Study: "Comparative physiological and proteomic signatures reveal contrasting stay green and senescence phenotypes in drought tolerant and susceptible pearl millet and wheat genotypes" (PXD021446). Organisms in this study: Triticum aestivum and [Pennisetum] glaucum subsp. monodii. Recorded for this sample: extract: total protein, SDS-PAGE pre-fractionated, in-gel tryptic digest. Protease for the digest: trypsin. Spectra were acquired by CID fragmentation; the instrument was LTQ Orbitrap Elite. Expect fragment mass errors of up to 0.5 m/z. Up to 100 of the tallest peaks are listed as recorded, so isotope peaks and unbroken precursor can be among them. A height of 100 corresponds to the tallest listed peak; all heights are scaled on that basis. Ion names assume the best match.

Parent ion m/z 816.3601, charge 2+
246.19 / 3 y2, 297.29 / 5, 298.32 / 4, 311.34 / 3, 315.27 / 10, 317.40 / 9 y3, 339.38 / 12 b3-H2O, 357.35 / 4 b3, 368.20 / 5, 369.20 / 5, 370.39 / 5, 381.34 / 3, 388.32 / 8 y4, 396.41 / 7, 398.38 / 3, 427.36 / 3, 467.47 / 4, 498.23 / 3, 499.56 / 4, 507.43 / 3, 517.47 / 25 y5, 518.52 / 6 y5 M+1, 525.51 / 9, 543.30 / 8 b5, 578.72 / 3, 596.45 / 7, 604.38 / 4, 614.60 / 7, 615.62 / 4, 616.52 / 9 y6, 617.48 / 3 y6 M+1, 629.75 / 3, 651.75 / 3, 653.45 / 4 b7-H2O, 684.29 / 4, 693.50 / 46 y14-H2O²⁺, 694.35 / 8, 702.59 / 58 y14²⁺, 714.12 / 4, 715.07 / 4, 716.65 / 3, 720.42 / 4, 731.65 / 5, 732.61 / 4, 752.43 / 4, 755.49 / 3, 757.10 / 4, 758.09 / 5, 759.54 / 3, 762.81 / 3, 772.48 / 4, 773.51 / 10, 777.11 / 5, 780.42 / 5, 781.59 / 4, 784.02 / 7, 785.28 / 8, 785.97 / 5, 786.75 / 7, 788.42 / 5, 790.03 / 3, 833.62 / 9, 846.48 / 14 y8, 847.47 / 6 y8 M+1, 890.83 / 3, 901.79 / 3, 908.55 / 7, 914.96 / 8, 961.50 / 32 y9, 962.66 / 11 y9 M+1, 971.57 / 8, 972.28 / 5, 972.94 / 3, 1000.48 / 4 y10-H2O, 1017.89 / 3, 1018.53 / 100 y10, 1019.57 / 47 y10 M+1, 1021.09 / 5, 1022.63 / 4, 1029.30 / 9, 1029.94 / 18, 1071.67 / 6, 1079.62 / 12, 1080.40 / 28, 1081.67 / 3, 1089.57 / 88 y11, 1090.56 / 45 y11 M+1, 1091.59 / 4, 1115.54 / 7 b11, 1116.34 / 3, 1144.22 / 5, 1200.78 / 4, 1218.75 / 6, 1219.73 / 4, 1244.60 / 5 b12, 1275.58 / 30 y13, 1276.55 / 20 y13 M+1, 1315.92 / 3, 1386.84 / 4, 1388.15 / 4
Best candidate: EVQGEAGDDDVEAAAR (prob. 99%)
Modified residues: none; Monoisotopic mass: 1630.7071 Da; Precursor mass error: -0.9 ppm; Matched intensity: 60%; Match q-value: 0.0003; Order not shown by the fragments: E1-V2, G4-E5, A15-R16